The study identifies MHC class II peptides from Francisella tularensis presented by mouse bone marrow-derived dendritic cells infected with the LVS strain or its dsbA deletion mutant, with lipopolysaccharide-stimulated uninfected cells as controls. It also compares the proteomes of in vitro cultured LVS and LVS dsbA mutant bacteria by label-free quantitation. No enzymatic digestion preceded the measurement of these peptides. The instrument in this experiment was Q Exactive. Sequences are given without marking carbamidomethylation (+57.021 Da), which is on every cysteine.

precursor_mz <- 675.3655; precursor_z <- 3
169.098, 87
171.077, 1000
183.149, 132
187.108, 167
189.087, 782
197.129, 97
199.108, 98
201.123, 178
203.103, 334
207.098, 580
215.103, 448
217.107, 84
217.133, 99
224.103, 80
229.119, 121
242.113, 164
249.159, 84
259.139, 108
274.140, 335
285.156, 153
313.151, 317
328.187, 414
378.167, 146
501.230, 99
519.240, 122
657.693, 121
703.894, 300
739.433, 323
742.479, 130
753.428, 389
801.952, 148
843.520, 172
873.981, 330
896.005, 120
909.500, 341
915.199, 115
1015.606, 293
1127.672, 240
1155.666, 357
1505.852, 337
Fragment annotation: 207.098 y_2, 519.240 y_6, 215.103 b_2, 328.187 b_3, 703.894 b_13^2+, 1505.852 b_14, 753.428 b_14^2+, 801.952 b_15^2+, 873.981 b_17^2+, 909.500 b_18^2+, 189.087 y_2-H2O, 501.230 y_6-H2O, 187.108 a_2, 197.129 int. VP, 201.123 int. DL-CO, 224.103 int. PSG-H2O, 229.119 int. DL, 242.113 int. PSG, 313.151 int. PSGA
Suggested sequence: VDLYTAKGLFRAAVPSGAST 90%
Calculated mass: 2023.0738 Da
Precursor error: +0.4 ppm
Intensity explained: 54%
Cleavages seen: 7 of 19
Precursor neutral mass: 2023.075 Da
Order taken from the database: V1-D2, Y4-A13, S16-G17, S19-T20